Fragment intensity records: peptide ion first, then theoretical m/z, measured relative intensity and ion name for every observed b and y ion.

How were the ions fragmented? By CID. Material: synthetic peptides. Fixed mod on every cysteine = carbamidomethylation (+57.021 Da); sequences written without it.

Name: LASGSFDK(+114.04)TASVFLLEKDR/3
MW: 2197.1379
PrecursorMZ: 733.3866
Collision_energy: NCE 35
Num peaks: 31
272.160 2 b3
290.146 2 y2
330.687 2 y5^2+
387.229 2 y6^2+
418.241 7 y3
460.727 5 b8^2+
510.298 4 y8^2+
547.283 14 y4
553.814 4 y9^2+
563.282 2 b6
589.332 5 y10^2+
590.286 2 b11^2+
639.820 7 b12^2+
660.367 29 y5
678.309 5 b7
713.354 4 b13^2+
760.925 14 y12^2+
773.452 9 y6
818.439 9 y13^2+
890.959 2 b16^2+
891.973 30 y14^2+
920.520 16 y7
935.489 23 y15^2+
955.007 5 b17^2+
964.000 39 y16^2+
1007.516 100 y17^2+
1012.520 12 b18^2+
1019.588 2 y8
1021.495 2 b9
1043.034 9 y18^2+
1106.620 4 y9

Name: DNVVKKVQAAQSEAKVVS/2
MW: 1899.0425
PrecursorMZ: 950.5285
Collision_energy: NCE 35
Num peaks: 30
329.146 5 b3
428.214 3 b4
432.282 1 y4
503.319 2 y5
634.852 2 b12^2+
684.404 7 b6
699.373 1 b13^2+
719.393 2 y7
734.891 3 b14^2+
736.925 2 y14^2+
783.472 7 b7
786.459 2 y15^2+
798.939 18 b15^2+
835.994 1 y16^2+
848.473 28 b16^2+
893.015 13 y17^2+
898.007 100 b17^2+
911.531 5 b8
918.489 7 y9
982.568 3 b9
989.526 3 y10
1053.605 4 b10
1117.585 3 y11
1181.664 4 b11
1216.653 4 y12
1268.696 3 b12
1344.748 5 y13
1397.738 3 b13
1468.775 3 b14
1472.843 2 y14

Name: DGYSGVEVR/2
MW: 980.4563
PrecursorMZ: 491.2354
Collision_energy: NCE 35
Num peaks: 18
173.056 2 b2
175.119 3 y1
251.653 2 y4^2+
274.187 10 y2
323.680 1 y6^2+
336.119 31 b3
403.230 36 y3
405.211 27 y7^2+
423.151 20 b4
433.722 5 y8^2+
480.173 8 b5
502.298 14 y4
559.320 47 y5
579.241 13 b6
646.352 100 y6
708.284 5 b7
807.352 5 b8
809.415 5 y7

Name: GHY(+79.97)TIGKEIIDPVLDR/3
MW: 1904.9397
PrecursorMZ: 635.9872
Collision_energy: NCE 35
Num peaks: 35
195.088 4 b2
290.146 2 y2
300.179 8 y5^2+
357.693 2 y6^2+
403.230 5 y3
419.186 5 b7^2+
438.117 5 b3
470.777 2 y8^2+
483.708 12 b8^2+
502.298 3 y4
535.298 3 y9^2+
539.165 6 b4
540.250 52 b9^2+
596.792 26 b10^2+
599.351 100 y5
627.856 8 y11^2+
652.249 11 b5
654.305 37 b11^2+
684.398 2 y12^2+
702.832 2 b12^2+
709.271 9 b6
714.378 41 y6
734.922 8 y13^2+
752.366 4 b13^2+
808.908 2 b14^2+
827.462 36 y7
837.365 9 b7
856.437 31 y14^2+
866.421 11 b15^2+
940.546 9 y8
966.408 2 b8
1069.589 5 y9
1079.492 3 b9
1192.576 2 b10
1307.603 4 b11

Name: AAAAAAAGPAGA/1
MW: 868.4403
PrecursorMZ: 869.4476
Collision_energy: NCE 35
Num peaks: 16
285.156 3 b4
315.166 9 y4
356.193 11 b5
372.188 23 y5
427.230 27 b6
443.225 37 y6
498.267 52 b7
514.262 29 y7
555.289 78 b8
585.299 14 y8
652.341 19 b9
656.336 11 y9
723.378 73 b10
727.373 10 y10
780.400 100 b11
798.410 3 y11